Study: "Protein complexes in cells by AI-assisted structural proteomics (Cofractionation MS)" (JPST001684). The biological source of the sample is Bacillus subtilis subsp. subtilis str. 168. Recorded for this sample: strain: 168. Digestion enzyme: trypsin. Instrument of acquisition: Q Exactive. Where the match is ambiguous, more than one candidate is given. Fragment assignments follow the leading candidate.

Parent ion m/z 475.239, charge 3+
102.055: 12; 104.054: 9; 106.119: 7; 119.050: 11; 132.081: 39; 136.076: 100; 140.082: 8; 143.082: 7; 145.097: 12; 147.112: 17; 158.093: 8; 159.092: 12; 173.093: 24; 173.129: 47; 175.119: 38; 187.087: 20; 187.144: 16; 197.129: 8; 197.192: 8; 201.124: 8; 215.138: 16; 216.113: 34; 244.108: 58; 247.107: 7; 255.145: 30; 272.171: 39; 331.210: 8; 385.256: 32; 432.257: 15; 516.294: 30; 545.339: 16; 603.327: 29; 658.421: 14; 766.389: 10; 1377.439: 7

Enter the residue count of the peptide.
12 residues long.

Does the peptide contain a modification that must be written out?
Modifications to report: none.

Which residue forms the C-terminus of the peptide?
Arginine, R.

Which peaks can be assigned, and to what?
102.06 imm(E), 104.05 imm(M), 136.08 imm(Y), 145.10 internal-TA-CO, 158.09 y1-NH3, 159.09 imm(W), 173.09 internal-TA, 175.12 y1, 187.14 internal-IT-CO, 197.13 internal-IT-H2O, 215.14 internal-IT, 216.11 a2, 244.11 b2, 255.15 y2-NH3, 272.17 y2, 385.26 y3, 516.29 y4, 603.33 y5, 766.39 y6

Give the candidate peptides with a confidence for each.
  GWITAEYSMLPR [0.99]

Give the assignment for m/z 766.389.
m/z 766.389 is due to y6, that is, the last 6 residues (YSMLPR), charge 1+.

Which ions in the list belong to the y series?
y1, y2, y3, y4, y5 and y6.

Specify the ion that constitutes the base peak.
The signal at m/z 136.076 is annotated imm(Y): the immonium ion of tyrosine.

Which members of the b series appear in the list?
b2.